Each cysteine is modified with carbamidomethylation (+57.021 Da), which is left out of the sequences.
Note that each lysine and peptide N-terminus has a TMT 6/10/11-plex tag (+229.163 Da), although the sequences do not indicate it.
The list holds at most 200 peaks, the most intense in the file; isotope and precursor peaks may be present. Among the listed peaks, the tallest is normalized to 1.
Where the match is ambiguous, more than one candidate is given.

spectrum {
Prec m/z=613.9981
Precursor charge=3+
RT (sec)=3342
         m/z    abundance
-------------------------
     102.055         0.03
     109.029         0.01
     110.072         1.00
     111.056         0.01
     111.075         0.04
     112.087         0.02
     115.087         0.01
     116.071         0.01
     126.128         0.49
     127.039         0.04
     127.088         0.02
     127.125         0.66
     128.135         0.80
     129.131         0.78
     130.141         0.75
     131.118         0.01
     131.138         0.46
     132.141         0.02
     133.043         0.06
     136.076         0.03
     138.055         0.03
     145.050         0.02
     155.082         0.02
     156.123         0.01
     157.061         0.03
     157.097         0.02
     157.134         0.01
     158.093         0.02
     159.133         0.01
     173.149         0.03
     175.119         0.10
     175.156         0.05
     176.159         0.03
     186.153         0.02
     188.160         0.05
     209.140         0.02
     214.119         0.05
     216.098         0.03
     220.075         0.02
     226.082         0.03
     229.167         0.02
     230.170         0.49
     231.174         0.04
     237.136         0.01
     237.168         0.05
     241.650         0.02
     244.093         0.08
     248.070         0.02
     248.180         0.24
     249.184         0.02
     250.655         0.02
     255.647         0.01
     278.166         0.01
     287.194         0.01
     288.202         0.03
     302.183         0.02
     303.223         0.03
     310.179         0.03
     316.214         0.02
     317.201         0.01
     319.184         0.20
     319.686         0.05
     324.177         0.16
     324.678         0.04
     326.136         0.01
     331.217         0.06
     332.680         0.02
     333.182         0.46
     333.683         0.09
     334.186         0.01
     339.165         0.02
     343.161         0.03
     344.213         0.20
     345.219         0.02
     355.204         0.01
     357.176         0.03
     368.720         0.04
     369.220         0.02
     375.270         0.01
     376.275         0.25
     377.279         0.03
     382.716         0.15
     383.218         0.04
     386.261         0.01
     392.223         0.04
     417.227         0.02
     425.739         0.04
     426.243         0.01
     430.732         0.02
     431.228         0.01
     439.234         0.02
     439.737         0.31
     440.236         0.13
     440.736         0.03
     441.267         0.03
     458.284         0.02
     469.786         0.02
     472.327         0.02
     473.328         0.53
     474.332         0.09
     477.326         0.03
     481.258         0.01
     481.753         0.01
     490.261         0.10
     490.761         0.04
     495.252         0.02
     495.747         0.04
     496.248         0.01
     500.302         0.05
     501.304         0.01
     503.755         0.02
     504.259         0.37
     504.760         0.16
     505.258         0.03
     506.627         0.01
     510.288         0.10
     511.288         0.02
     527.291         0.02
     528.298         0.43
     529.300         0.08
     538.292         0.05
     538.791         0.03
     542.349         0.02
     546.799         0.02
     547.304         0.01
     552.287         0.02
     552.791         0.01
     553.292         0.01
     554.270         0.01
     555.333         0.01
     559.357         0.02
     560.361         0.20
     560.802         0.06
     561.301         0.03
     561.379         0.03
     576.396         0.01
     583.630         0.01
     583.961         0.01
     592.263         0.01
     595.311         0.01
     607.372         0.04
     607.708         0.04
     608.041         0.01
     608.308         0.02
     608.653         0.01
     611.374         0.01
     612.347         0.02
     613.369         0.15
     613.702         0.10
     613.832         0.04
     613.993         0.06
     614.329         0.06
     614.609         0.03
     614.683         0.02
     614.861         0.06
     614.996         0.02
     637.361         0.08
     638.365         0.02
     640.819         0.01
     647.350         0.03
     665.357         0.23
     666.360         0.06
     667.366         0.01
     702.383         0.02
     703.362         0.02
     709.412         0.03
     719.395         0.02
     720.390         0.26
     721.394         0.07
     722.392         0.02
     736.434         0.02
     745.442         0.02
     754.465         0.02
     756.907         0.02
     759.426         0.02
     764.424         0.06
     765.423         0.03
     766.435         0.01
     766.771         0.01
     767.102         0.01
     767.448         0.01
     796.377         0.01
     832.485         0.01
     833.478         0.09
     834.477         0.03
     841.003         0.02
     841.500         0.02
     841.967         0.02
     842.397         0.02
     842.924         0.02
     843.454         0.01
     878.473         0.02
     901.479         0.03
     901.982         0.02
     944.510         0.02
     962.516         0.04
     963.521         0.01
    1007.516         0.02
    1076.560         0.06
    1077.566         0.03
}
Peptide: NPSHVNELCSPK, confident
PTMs: only the fixed ones; Formula: C73[13C]8H132N20[15N]2O24S; Calculated monoisotopic mass: 1838.9715 Da; Precursor error: +0.5 ppm; Observed mass: 1838.972 Da
Assigned peaks: immonium H at 110.072; reporter at 128.135; reporter at 129.131; reporter at 130.141; reporter at 127.125; y2 at 473.328; reporter at 126.128; whole tag at 230.170; b4^2+ at 333.182; reporter at 131.138; b3 at 528.298; b7^2+ at 504.259; b6^2+ at 439.737; y4 at 720.390; y1 at 376.275; b4 at 665.357; b1 at 344.213; y3 at 560.361; b4-H2O^2+ at 324.177; b7^2+ iso1 at 504.760; b5^2+ at 382.716; b6^2+ iso1 at 440.236; b3-H2O at 510.288; b4^2+ iso1 at 333.683; y5 at 833.478; y2 iso1 at 474.332; int NE at 244.093; b3 iso1 at 529.300; a4 at 637.361; y4 iso1 at 721.394; b5 at 764.424; b4 iso1 at 666.360; b8^2+ at 560.802; y7 at 1076.560; immonium C(cam) at 133.043; a3 at 500.302; int VN at 214.119; y2^2+ at 237.168; immonium H iso1 at 111.075; b5^2+ iso1 at 383.218; whole tag iso1 at 231.174; b4-H2O^2+ iso1 at 324.678; y6 at 962.516; b7-NH3^2+ at 495.747; int NEL at 357.176; b2 at 441.267; y5 iso1 at 834.477; b7^2+ iso2 at 505.258; int VNE at 343.161; y1 iso1 at 377.279; int NE-CO at 216.098; int NE-H2O at 226.082; immonium E at 102.055; b8^2+ iso1 at 561.301; b6^2+ iso2 at 440.736; b5 iso1 at 765.423; b4-H2O at 647.350; y7 iso1 at 1077.566; int CS-CO at 220.075; a1 at 316.214; b1 iso1 at 345.219; a4 iso1 at 638.365; b8-NH3^2+ at 552.287; y4 iso2 at 722.392; y3-H2O at 542.349; int HV-CO at 209.140; int NEL-H2O at 339.165; reporter iso1 at 132.141; b3-H2O iso1 at 511.288; int CS at 248.070; y4-NH3 at 703.362; b7-H2O^2+ at 495.252; y6-H2O at 944.510; b7 at 1007.516; b6-H2O^2+ at 430.732; b6 at 878.473; y4-H2O at 702.383; a5 at 736.434; b4^2+ iso2 at 334.186; y6 iso1 at 963.521; b9^2+ at 640.819; b8-NH3^2+ iso1 at 552.791; b7-NH3^2+ iso1 at 496.248; b4 iso2 at 667.366; int HV at 237.136; a3 iso1 at 501.304; b8-NH3^2+ iso2 at 553.292

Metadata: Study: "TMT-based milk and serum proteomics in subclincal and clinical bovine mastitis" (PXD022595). Sample organism: Bos taurus. Sample conditions: material: serum. Protease used: trypsin. What were the spectra measured on? Q Exactive.